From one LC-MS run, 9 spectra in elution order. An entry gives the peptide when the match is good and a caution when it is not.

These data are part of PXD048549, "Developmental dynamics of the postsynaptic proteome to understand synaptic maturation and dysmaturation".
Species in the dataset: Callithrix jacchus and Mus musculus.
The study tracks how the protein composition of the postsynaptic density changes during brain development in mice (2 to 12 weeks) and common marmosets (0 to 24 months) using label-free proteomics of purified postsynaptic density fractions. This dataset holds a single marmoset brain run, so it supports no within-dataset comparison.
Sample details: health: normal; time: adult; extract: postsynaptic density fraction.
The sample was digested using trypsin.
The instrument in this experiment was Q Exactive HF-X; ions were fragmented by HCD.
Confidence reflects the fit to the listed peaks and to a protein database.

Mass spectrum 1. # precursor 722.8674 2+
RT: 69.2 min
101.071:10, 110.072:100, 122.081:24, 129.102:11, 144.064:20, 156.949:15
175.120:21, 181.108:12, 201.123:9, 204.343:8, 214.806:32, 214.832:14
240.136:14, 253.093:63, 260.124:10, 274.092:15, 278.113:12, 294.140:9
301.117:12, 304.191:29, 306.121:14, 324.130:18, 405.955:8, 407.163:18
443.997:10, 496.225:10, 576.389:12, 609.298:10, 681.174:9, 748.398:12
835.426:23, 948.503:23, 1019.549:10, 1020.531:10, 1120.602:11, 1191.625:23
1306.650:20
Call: HDATALSSTAAATAR picked at isotope +1, high, 99%
PTMs: none; Bond coverage: 8 of 14; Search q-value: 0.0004; Species: Callithrix jacchus; Observed mass: 1443.720 Da (M+1 peak); Order not fixed by the main ion series: S8-A14
Fragment ions:
175.120: y1
748.398: y8
835.426: y9
948.503: y10
1019.549: y11
1120.602: y12
1191.625: y13
1306.650: y14
253.093: b2
324.130: b3
496.225: b5
609.298: b6
306.121: b3-18
407.163: b4-18
201.123: internal-LS
260.124: internal-STA
110.072: imm. H

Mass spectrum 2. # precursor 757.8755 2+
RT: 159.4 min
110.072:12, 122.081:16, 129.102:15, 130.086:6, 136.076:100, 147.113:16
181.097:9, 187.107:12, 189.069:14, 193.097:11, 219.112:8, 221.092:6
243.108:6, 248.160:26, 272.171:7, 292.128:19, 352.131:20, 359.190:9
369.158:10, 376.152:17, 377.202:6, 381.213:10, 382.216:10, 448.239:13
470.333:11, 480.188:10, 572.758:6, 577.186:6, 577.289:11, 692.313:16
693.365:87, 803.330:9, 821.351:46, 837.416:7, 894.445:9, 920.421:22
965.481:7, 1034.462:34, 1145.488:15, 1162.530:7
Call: AFIAM(ox)AGPEGPGQPR, fairly high, 85%
PTMs: oxidation on M5; Bond coverage: 5 of 14; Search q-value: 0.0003; Species: Callithrix jacchus; Observed mass: 1513.736 Da; Peptide ends: one end was not made by the enzyme; Order not fixed by the main ion series: A1-F2, I3-M5, P8-Q13, P14-R15
Fragment ions:
272.171: y2
837.416: y8
894.445: y9
965.481: y10
219.112: b2

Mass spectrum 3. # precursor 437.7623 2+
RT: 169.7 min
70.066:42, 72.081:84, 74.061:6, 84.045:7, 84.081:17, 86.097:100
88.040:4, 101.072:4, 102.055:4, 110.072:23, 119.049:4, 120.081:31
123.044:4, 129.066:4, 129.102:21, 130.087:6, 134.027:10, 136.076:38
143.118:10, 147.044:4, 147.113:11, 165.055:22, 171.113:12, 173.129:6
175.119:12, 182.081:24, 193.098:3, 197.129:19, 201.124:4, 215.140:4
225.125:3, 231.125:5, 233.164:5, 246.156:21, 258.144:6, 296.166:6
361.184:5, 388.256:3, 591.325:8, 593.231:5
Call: unassigned
Observed mass: 873.510 Da

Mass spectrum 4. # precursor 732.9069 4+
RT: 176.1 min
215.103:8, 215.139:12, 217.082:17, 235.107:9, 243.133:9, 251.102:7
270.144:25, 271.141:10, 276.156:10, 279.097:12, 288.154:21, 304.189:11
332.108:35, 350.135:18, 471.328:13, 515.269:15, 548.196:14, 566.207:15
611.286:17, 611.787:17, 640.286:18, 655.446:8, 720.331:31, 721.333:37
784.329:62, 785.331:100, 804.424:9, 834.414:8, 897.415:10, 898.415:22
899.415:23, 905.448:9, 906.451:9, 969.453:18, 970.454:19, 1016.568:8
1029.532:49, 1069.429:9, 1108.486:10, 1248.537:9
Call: DVGPPPPPSKPSEPRPSPEPQVAIPVKK picked at isotope +1, low, 60%
Observed mass: 2927.598 Da (M+1 peak)
Fragment ions:
471.328: y4
655.446: y6
215.103: b2

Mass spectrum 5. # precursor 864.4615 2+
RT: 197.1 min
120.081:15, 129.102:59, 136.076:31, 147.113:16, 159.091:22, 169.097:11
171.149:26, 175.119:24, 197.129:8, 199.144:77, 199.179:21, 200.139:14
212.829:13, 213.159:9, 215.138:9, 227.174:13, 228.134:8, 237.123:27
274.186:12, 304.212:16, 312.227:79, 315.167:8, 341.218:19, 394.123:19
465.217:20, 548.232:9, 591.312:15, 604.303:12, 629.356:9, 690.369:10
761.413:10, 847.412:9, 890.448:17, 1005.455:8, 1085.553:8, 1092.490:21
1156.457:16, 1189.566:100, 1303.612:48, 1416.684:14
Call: VVLINPSDEAVSTEVR, high, 99%
PTMs: none; Bond coverage: 10 of 15; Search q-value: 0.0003; Species: Mus musculus; Observed mass: 1726.908 Da; Peptide ends: one end was not made by the enzyme; Order not fixed by the main ion series: P6-D8, S12-E14
Fragment ions:
175.119: y1
274.186: y2
591.312: y5
690.369: y6
761.413: y7
890.448: y8
1189.566: y11
1303.612: y12
1416.684: y13
199.144: b2
312.227: b3
171.149: a2
199.179: internal-LI-28
200.139: internal-IN-28
213.159: internal-VL
227.174: internal-LI
228.134: internal-IN
341.218: internal-LIN

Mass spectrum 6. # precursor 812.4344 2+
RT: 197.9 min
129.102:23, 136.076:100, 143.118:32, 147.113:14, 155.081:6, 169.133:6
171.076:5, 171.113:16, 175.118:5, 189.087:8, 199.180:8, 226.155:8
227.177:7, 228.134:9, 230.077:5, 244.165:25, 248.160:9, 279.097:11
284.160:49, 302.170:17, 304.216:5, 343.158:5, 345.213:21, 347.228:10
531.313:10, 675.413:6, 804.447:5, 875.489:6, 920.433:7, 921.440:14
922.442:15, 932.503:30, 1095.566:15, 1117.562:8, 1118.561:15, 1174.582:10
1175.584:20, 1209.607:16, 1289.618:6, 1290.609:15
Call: STLLNYGAETNIVTK, high, 99%
PTMs: none; Bond coverage: 10 of 14; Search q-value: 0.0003; Species: Callithrix jacchus; Observed mass: 1622.854 Da; Peptide ends: one end was not made by the enzyme; Order not fixed by the main ion series: S1-T2, E9-I12
Fragment ions:
147.113: y1
248.160: y2
347.228: y3
804.447: y7
875.489: y8
932.503: y9
1095.566: y10
1209.607: y11
189.087: b2
302.170: b3
129.102: y1-18
171.076: b2-18
284.160: b3-18
199.180: internal-LL-28
227.177: internal-LL
228.134: internal-LN
136.076: imm. Y

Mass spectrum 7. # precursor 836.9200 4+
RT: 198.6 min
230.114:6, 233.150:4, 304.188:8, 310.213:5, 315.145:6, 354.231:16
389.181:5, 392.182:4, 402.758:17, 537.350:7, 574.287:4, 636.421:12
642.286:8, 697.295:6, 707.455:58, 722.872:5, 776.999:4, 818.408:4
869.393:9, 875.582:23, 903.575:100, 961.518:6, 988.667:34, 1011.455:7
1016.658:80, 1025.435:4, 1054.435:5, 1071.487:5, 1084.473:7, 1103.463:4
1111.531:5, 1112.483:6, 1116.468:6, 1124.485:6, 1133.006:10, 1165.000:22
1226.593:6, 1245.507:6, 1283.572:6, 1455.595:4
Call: RPGIIVAPVLPGAYQQSHSQGYGYM(ox)HQTSVS, fairly high, 90%
PTMs: oxidation on M25; Bond coverage: 9 of 30; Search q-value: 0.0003; Observed mass: 3343.651 Da; Peptide ends: one end was not made by the enzyme; Order not fixed by the main ion series: R1-I5, G12-Q20, G21-Y22, G23-S31
Fragment ions:
1025.435: y9
1245.507: y11
1116.468: y20(2+)
1165.000: y21(2+)
776.999: y21(3+)
537.350: b5
636.421: b6
707.455: b7
354.231: b7(2+)
402.758: b8(2+)
903.575: b9
1016.658: b10
1084.473: y20-64(2+)
1133.006: y21-64(2+)
875.582: a9
988.667: a10
230.114: internal-QT
310.213: internal-PVL
389.181: internal-PGAY

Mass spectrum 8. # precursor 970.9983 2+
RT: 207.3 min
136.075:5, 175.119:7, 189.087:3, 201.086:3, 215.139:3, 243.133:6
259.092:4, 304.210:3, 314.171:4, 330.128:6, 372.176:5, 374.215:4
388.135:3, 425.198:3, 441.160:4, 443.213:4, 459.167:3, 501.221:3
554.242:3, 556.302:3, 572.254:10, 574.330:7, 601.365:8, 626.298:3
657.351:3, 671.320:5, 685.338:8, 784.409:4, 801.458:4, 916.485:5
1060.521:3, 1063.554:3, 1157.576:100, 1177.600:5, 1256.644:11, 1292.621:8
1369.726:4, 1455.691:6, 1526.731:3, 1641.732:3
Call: ALVEEEITRNTTPM(ox)YR picked at isotope +2, low, 60%
Observed mass: 1939.982 Da (M+2 peak)
Fragment ions:
175.119: y1
1526.731: y12
671.320: b6
784.409: b7
1256.644: b11
136.075: imm. Y

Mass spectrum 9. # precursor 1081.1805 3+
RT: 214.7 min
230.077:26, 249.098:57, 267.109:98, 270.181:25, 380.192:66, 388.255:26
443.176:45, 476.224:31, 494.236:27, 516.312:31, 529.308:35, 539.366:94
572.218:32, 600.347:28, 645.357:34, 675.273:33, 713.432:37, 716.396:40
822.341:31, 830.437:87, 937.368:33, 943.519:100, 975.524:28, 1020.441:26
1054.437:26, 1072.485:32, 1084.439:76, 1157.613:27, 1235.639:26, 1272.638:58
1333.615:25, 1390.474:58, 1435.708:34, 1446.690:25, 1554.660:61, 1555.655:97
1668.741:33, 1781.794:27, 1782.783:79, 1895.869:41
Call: GLVLRPSQS(ph)AEDLTDGSYDDVLNAEQLQK, low, 45%; else GLVLRPS(ph)QSAEDLTDGSYDDVLNAEQLQK, low, 40%
The doubt is over which residue is modified.
Species: Callithrix jacchus; Observed mass: 3240.520 Da
Fragment ions for the first candidate:
388.255: y3
516.312: y4
645.357: y5
716.396: y6
830.437: y7
943.519: y8
1157.613: y10
1272.638: y11
1435.708: y12
270.181: b3
539.366: b5
1333.615: b12
1446.690: b13
1235.639: b12-98